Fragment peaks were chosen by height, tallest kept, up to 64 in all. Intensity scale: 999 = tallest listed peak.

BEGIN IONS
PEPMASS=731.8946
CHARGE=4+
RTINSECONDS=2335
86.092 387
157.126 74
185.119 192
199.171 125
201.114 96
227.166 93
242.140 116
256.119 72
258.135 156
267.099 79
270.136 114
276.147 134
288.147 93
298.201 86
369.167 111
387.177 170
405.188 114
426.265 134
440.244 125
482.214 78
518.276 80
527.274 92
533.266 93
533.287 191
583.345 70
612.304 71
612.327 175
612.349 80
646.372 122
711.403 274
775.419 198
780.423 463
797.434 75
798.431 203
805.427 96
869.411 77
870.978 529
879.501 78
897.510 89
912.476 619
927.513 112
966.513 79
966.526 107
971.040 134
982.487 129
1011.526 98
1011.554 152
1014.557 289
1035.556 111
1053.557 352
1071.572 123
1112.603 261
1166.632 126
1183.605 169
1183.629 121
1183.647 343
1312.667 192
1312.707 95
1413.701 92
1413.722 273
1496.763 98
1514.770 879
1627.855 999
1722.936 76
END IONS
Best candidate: IALQN[Deamidated]AVSVSSLLLTTEATVHEIKEEK
ID confidence: 80%
Close rivals: IALQ[Deamidated]NAVSVSSLLLTTEATVHEIKEEK - 15%
The fragments leave the site open.
From protein: Chaperonin GroEL (groEL, P42383)
Protein's organism: Helicobacter pylori
Neutral mass: 2923.549 Da
Assigned peaks for the leading candidate: 533.287: y4, 646.372: y5, 775.419: y6, 912.476: y7, 1011.554: y8, 1112.603: y9, 1183.629: y10, 1312.667: y11, 1413.722: y12, 1514.770: y13, 1627.855: y14, 870.978: y15^2+, 927.513: y16^2+, 971.040: y17^2+, 1014.557: y18^2+, 426.265: b4, 612.327: b6, 711.403: b7, 798.431: b8, 897.510: b9, 1071.572: b11, 1496.763: y13-H2O, 805.427: y14-H2O^2+, 1722.936: y15-H2O, 1183.647: y22-H2O^2+, 780.423: b8-H2O, 879.501: b9-H2O, 966.526: b10-H2O, 1053.557: b11-H2O, 1166.632: b12-H2O

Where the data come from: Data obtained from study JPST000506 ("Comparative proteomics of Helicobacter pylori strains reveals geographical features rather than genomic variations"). The sample: organism: Helicobacter pylori. Enzyme: trypsin.